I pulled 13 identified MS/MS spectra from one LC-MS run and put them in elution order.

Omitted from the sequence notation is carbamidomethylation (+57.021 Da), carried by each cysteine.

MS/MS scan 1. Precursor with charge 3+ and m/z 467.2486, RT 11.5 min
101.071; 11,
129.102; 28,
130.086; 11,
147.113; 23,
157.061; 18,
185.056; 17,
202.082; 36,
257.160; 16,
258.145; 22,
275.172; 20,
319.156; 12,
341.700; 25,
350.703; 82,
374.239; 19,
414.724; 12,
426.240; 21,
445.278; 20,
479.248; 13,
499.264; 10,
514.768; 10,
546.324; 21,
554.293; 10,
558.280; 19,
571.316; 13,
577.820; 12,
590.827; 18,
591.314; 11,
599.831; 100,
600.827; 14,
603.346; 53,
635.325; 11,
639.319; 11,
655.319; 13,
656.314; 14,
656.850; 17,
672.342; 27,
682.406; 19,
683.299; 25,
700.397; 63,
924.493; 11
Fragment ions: y1 (147.113), y2 (275.172), y3 (374.239), y4 (445.278), y5 (546.324), y6 (603.346), y7 (700.397), y7 2+ (350.703), y11 2+ (571.316), y12 2+ (599.831), y13 2+ (656.850), b2 (202.082), y1-H2O (129.102), y1-NH3 (130.086), y2-H2O (257.160), y2-NH3 (258.145), y7-H2O 2+ (341.700), y12-H2O 2+ (590.827), y12-NH3 2+ (591.314), b2-NH3 (185.056), internal-PGTAV (426.240), internal-PGTAVQ (554.293), imm(Q) (101.071)
Proposed peptide: SNGPRSTPGTAVQK (high, 99%)
Calculated mass: 1398.7215 Da; Neutral mass: 1398.724 Da

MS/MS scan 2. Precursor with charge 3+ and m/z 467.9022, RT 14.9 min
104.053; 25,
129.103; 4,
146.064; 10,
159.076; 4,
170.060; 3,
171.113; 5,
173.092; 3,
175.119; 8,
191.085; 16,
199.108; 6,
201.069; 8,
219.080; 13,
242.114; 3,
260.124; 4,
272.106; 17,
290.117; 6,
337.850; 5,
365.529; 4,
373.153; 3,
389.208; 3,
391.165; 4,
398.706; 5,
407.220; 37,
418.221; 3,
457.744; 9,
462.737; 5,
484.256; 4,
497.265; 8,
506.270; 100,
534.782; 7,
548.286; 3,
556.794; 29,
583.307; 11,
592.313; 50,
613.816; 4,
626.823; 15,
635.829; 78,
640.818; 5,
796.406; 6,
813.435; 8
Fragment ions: y1 (175.119), y8 (813.435), y8 2+ (407.220), y9 2+ (457.744), y10 2+ (506.270), y11 2+ (556.794), y12 2+ (592.313), y13 2+ (635.829), b2 (219.080), b3 (290.117), b4 (391.165), y8-NH3 (796.406), y8-NH3 2+ (398.706), y10-H2O 2+ (497.265), y11-NH3 2+ (548.286), y12-H2O 2+ (583.307), y13-H2O 2+ (626.823), b2-H2O (201.069), b3-H2O (272.106), b4-H2O (373.153), a2 (191.085), internal-SA (159.076), internal-TP-CO (171.113), internal-AT (173.092), internal-TP (199.108), internal-SAT-H2O (242.114), internal-SAT (260.124), imm(M) (104.053)
Proposed peptide: MSATPTPAGEGARR (high, 99%)
Calculated mass: 1400.6830 Da; Neutral mass: 1400.685 Da

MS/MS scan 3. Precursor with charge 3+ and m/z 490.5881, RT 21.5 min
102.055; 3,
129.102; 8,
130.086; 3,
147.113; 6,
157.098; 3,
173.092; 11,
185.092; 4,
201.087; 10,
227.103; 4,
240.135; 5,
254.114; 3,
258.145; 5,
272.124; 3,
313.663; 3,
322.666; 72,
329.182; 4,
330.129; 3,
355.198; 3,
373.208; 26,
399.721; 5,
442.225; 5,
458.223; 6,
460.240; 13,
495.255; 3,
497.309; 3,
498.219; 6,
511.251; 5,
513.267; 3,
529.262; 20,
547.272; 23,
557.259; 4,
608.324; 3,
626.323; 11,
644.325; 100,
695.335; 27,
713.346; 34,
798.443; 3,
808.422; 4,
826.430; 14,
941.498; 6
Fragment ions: y1 (147.113), y3 (373.208), y4 (460.240), y5 (547.272), y6 (644.325), y6 2+ (322.666), y9 (941.498), b2 (201.087), b3 (330.129), b4 (458.223), b5 (529.262), b6 2+ (313.663), b7 (713.346), b8 (826.430), y1-H2O (129.102), y1-NH3 (130.086), y2-H2O (258.145), y3-H2O (355.198), y4-H2O (442.225), b5-H2O (511.251), b7-H2O (695.335), b8-H2O (808.422), a2 (173.092), a8 (798.443), internal-PS-CO (157.098), internal-PS (185.092), internal-PE (227.103), internal-PSS-H2O (254.114), internal-PSS (272.124), internal-EKA (329.182), internal-PSSPE (498.219), imm(E) (102.055)
Proposed peptide: AEEKAPSLPSSPEK (high, 99%)
Calculated mass: 1468.7409 Da; Neutral mass: 1468.742 Da

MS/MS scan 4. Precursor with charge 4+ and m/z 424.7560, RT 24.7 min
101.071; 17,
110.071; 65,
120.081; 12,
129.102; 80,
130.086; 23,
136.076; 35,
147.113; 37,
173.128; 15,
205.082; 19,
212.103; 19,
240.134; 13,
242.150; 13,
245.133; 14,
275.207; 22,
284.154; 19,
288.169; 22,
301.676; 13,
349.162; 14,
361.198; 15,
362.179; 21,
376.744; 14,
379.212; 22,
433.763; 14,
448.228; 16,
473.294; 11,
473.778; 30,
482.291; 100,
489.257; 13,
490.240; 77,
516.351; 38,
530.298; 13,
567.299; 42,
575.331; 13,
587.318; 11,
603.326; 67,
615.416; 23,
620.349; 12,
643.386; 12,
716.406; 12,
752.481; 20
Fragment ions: y1 (147.113), y2 (275.207), y4 (516.351), y5 (615.416), y6 (752.481), y6 2+ (376.744), y7 2+ (433.763), y8 2+ (482.291), b2 (242.150), b3 (379.212), b5 (620.349), b9 3+ (361.198), y1-H2O (129.102), y1-NH3 (130.086), y8-NH3 2+ (473.778), b3-NH3 (362.179), b4-H2O (489.257), b4-NH3 (490.240), b4-H2O 2+ (245.133), b5-NH3 (603.326), b5-H2O 2+ (301.676), b6-NH3 (716.406), a1 (101.071), internal-PN (212.103), internal-PNH (349.162), internal-PNHV (448.228), imm(H) (110.071)
Proposed peptide: QLHQLLPNHVLQKK (high, 99%)
Calculated mass: 1694.9944 Da; Neutral mass: 1694.995 Da

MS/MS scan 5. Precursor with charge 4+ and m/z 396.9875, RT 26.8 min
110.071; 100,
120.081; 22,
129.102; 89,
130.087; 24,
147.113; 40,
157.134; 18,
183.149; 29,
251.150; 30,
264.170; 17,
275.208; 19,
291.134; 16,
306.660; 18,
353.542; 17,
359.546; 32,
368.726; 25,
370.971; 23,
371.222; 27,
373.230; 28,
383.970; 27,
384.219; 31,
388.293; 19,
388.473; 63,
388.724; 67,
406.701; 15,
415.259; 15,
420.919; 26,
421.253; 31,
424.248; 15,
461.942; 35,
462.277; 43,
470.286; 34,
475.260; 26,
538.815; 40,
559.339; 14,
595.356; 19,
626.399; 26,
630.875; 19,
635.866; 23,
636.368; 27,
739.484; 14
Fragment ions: y1 (147.113), y2 (275.208), y3 (388.293), y5 (626.399), y6 (739.484), y8 2+ (470.286), y9 2+ (538.815), y9 3+ (359.546), y10 2+ (595.356), y11 2+ (630.875), y11 3+ (420.919), y1-H2O (129.102), y1-NH3 (130.087), imm(H) (110.071), y11 3+ M+1 (421.253)
Proposed peptide: NPIALHAELTHLKK (high, 99%)
Calculated mass: 1583.9148 Da; Neutral mass: 1583.921 Da

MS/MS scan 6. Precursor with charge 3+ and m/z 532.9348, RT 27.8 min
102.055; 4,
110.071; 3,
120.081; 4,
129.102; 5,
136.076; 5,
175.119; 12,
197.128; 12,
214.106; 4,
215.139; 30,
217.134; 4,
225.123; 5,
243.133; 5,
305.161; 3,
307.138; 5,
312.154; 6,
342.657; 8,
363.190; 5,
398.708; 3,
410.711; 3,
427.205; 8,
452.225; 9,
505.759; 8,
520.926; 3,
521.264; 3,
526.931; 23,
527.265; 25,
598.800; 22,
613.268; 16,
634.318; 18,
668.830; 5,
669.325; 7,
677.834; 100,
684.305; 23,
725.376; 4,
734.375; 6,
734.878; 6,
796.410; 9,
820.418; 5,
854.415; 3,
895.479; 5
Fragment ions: y1 (175.119), y3 (427.205), y3 2+ (214.106), y5 (613.268), y5 2+ (307.138), y6 (684.305), y6 2+ (342.657), y8 (854.415), y9 2+ (505.759), y10 2+ (598.800), y11 2+ (634.318), y12 2+ (677.834), y12 3+ (452.225), y13 2+ (734.375), b2 (243.133), y12-H2O 2+ (668.830), y12-NH3 2+ (669.325), b2-H2O (225.123), b3-H2O (312.154), b6-H2O (725.376), b6-H2O 2+ (363.190), b7-H2O (796.410), b7-H2O 2+ (398.708), b8-H2O (895.479), a1 (102.055), a2 (215.139), prec-H2O 3+ (526.931), imm(H) (110.071), prec-H2O 3+ M+1 (527.265), y13 2+ M+1 (734.878)
Proposed peptide: ELSAWRAVAGEHDR (high, 99%)
Calculated mass: 1595.7805 Da; Neutral mass: 1595.783 Da

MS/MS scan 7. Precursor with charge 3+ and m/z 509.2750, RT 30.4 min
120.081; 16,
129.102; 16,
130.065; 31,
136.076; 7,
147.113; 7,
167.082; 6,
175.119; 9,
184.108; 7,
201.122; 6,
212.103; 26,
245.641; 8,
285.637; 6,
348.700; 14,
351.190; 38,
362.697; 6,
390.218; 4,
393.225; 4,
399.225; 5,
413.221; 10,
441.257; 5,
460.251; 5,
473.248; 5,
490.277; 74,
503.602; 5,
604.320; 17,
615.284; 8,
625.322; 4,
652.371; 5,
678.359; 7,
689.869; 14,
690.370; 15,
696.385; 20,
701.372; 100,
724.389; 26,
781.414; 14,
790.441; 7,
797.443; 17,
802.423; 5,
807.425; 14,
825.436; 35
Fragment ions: y1 (175.119), y3 (393.225), y4 (490.277), y4 2+ (245.641), y5 (604.320), y6 (701.372), y6 2+ (351.190), y7 (802.423), b5 (441.257), b7 (724.389), b7 2+ (362.697), b8 (825.436), b8 2+ (413.221), y4-NH3 (473.248), b4-NH3 2+ (184.108), b8-H2O (807.425), a7 (696.385), a8 (797.443), internal-PN (212.103), imm(F) (120.081)
Proposed peptide: VARGGPWTPNPAFR (high, 99%)
Calculated mass: 1524.7950 Da; Neutral mass: 1524.803 Da

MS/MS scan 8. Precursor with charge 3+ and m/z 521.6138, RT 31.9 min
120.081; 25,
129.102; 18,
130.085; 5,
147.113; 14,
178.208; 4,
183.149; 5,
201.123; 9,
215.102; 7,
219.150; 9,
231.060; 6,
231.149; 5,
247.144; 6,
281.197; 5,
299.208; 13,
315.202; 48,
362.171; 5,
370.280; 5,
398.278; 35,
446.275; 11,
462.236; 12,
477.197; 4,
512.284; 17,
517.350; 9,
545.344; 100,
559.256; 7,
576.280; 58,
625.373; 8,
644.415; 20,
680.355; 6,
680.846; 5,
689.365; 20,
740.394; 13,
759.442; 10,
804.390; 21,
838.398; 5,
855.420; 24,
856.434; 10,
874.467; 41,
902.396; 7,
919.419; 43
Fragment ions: y1 (147.113), y3 (315.202), y4 (462.236), y5 (576.280), y6 (689.365), y7 (804.390), y8 (919.419), b3 (299.208), b4 (398.278), b5 (545.344), b6 (644.415), b7 (759.442), b8 (874.467), y1-H2O (129.102), y1-NH3 (130.085), y2-NH3 (201.123), y5-CH4SO (512.284), y5-NH3 (559.256), y6-CH4SO (625.373), y7-CH4SO (740.394), y8-CH4SO (855.420), y8-NH3 (902.396), b3-H2O (281.197), a4 (370.280), a5 (517.350), internal-VD (215.102), internal-VF-CO (219.150), internal-DD (231.060), internal-VF (247.144), internal-FVD (362.171), internal-FVDD (477.197), imm(F) (120.081), y8-CH4SO M+1 (856.434)
Proposed peptide: KAVVFVDDLNM[+15.9949]PAK (high, 99%)
Calculated mass: 1561.8174 Da; Neutral mass: 1561.820 Da

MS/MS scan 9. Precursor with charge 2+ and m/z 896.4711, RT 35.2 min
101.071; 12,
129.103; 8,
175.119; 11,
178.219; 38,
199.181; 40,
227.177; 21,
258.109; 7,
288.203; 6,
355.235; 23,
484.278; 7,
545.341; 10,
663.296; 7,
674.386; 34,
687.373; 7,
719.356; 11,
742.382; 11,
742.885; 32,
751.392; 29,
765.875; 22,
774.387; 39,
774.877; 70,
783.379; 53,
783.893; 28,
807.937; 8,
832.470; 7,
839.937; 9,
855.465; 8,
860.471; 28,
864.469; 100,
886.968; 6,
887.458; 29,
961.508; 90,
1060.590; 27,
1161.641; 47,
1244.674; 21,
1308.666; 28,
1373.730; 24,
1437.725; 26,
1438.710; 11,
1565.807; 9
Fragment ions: y1 (175.119), y2 (288.203), y4 (545.341), y5 (674.386), y6 (860.471), y7 (961.508), y8 (1060.590), y9 (1161.641), y10 (1308.666), y11 (1437.725), y11 2+ (719.356), y12 2+ (783.379), y13 2+ (839.937), b2 (227.177), b3 (355.235), b4 (484.278), y10-CH4SO (1244.674), y12-CH4SO 2+ (751.392), y12-H2O 2+ (774.387), y12-NH3 2+ (774.877), y13-CH4SO 2+ (807.937), a2 (199.181), prec-CH4SO 2+ (864.469), prec-H2O 2+ (887.458), internal-QE (258.109), imm(Q) (101.071), y12 2+ M+1 (783.893), y11 M+1 (1438.710)
Proposed peptide: LIQEM[+15.9949]TVTWEEKLR (high, 99%)
Calculated mass: 1790.9237 Da; Neutral mass: 1790.928 Da

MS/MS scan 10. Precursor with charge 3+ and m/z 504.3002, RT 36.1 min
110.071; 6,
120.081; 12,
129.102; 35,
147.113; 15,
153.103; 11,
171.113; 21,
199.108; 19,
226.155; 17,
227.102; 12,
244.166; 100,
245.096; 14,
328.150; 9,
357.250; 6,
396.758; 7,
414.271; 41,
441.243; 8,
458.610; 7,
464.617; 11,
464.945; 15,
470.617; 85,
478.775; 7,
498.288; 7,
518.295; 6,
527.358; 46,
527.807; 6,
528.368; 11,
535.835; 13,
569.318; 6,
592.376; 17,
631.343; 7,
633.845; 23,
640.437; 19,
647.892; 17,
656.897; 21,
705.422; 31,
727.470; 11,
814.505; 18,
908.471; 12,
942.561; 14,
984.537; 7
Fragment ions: y1 (147.113), y2 (244.166), y3 (357.250), y4 (414.271), y5 (527.358), y6 (640.437), y7 (727.470), y8 (814.505), y9 (942.561), y10 2+ (535.835), y11 2+ (592.376), y12 2+ (656.897), y13 2+ (705.422), y13 3+ (470.617), b2 (199.108), b3 (328.150), b9 (984.537), y1-H2O (129.102), y2-H2O (226.155), y12-H2O 2+ (647.892), a2 (171.113), internal-PE (227.102), y5 M+1 (528.368)
Proposed peptide: TPELKQSSLLGLPK (high, 99%)
Calculated mass: 1509.8766 Da; Neutral mass: 1509.879 Da

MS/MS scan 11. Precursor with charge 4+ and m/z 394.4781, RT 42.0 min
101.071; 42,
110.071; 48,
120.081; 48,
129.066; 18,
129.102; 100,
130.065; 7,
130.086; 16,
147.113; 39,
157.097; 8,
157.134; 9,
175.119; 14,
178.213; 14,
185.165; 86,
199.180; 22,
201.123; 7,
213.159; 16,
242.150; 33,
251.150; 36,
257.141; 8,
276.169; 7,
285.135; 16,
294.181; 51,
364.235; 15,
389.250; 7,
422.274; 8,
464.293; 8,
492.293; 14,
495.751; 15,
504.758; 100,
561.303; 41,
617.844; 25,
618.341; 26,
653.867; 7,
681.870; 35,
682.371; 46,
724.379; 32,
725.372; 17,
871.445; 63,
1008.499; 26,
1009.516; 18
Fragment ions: y1 (147.113), y2 (294.181), y3 (422.274), y6 (724.379), y7 (871.445), y8 (1008.499), y8 2+ (504.758), y9 2+ (561.303), y10 2+ (617.844), y12 2+ (681.870), b2 (213.159), y1-H2O (129.102), y1-NH3 (130.086), y2-H2O (276.169), a2 (185.165), internal-GA-CO (101.071), internal-GA (129.066), internal-VG (157.097), internal-GAL (242.150), internal-LH (251.150), internal-HF-CO (257.141), internal-HF (285.135), internal-LLH (364.235), imm(H) (110.071), imm(F) (120.081), y10 2+ M+1 (618.341), y12 2+ M+1 (682.371), y6 M+1 (725.372), y8 M+1 (1009.516)
Proposed peptide: IVGALLHFGNMKFK (high, 99%)
Calculated mass: 1573.8803 Da; Neutral mass: 1573.883 Da

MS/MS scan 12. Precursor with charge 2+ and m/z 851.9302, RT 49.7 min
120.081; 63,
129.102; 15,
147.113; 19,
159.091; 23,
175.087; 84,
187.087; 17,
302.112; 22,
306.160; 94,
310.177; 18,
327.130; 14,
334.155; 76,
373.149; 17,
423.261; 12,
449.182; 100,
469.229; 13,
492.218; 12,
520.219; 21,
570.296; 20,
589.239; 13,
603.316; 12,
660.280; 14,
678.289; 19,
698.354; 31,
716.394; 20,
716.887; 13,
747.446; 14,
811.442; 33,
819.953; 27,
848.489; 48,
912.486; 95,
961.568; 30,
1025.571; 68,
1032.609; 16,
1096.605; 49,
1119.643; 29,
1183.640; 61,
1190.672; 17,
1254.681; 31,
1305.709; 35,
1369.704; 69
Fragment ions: y1 (147.113), y2 (310.177), y3 (423.261), y4 (570.296), y5 (698.354), y6 (811.442), y7 (912.486), y8 (1025.571), y9 (1096.605), y10 (1183.640), y11 (1254.681), y12 (1369.704), b2 (334.155), b3 (449.182), b4 (520.219), b6 (678.289), y1-H2O (129.102), y6-CH4SO (747.446), y7-CH4SO (848.489), y8-CH4SO (961.568), y9-CH4SO (1032.609), y10-CH4SO (1119.643), y11-CH4SO (1190.672), y12-CH4SO (1305.709), b5-H2O (589.239), b6-H2O (660.280), a2 (306.160), a4 (492.218), internal-WD (302.112), internal-WDA (373.149), imm(F) (120.081), imm(W) (159.091)
Proposed peptide: FWDASAITLQM[+15.9949]LYK (high, 99%)
Calculated mass: 1701.8436 Da; Neutral mass: 1701.846 Da

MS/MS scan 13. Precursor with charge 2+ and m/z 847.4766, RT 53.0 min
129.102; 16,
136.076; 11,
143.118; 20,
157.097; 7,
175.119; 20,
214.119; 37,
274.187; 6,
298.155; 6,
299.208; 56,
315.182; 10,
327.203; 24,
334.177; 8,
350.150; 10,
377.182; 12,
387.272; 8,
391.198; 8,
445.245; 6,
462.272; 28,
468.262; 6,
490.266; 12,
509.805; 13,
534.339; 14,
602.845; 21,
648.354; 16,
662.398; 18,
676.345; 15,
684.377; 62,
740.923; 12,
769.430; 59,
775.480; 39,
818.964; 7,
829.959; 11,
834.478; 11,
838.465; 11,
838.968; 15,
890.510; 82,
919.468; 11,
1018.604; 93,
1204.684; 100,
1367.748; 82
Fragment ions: y1 (175.119), y2 (274.187), y3 (387.272), y4 (534.339), y5 (662.398), y6 (775.480), y7 (890.510), y8 (1018.604), y8 2+ (509.805), y9 (1204.684), y9 2+ (602.845), y10 (1367.748), y10 2+ (684.377), y11 2+ (740.923), y12 2+ (769.430), y13 2+ (818.964), b2 (157.097), b3 (214.119), b4 (327.203), b5 (490.266), b6 (676.345), b8 (919.468), a2 (129.102), a4 (299.208), a5 (462.272), a6 (648.354), prec-H2O 2+ (838.465), prec-NH3 2+ (838.968), internal-WK (315.182), internal-GIY (334.177), internal-YW (350.150), imm(Y) (136.076)
Proposed peptide: GVGIYWKDLQFLVR (high, 99%)
Calculated mass: 1692.9352 Da; Neutral mass: 1692.939 Da

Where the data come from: Experimental condition: run type: standard; material: synthetic tryptic peptide pool. The instrument was Orbitrap Fusion ETD, and the fragmentation method was HCD. Origin: chemical peptide synthesis.